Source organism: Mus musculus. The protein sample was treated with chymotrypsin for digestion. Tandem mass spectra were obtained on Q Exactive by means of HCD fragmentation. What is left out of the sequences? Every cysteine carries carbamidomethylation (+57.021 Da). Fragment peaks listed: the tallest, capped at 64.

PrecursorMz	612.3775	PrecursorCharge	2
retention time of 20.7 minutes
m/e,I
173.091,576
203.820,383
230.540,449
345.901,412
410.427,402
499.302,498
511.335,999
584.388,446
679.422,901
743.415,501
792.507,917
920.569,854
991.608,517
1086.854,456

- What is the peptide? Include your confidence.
  1. RQLLPALQATL [99%]

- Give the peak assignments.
  internal AT 173.09, b4 511.34, b6 679.42, b7 792.51, b8 920.57, b9 991.61

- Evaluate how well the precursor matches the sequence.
  Error +0.6 ppm vs. calculated m/z 612.3772.

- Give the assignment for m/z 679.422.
  The ion observed at m/z 679.422 is b6. It represents the first 6 residues (RQLLPA), charge 1+.